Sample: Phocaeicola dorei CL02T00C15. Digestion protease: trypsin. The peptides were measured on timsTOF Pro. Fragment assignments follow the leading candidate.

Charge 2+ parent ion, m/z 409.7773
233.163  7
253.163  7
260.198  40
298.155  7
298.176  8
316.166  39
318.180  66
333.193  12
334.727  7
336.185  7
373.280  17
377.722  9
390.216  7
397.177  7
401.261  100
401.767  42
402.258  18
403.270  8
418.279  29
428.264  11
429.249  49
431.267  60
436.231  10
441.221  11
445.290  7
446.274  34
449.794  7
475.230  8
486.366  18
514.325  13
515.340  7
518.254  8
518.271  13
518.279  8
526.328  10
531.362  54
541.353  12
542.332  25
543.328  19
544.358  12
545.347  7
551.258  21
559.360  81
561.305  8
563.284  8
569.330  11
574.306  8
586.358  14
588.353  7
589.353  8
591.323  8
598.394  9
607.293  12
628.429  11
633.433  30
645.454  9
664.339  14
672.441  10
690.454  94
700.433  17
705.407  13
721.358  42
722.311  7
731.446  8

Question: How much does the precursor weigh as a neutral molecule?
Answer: The expression (m/z − 1.00728) × 2 evaluates to 817.540 Da.

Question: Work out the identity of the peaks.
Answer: y2 (260.198), b3-NH3 (316.166), int(GFI) (318.180), b3 (333.193), y3 (373.280), precursor-NH3 2+ (401.261), a4 (418.279), b4-H2O (428.264), b4-NH3 (429.249), int(GFII) (431.267), b4 (446.274), y4 (486.366), a5 (531.362), b5-H2O (541.353), b5-NH3 (542.332), b5 (559.360), y5 (633.433), b6 (672.441), y6 (690.454)

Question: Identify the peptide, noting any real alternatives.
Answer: KGFIILK
Estimated confidence: 0.99
Could also be: n/a

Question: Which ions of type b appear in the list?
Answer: b3, b4, b5 and b6.

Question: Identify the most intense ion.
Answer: mz=401.261; ion=precursor-NH3 2+; description=the whole peptide after loss of ammonia

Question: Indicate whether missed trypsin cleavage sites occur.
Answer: The chain stayed uncut after K1, which makes 1.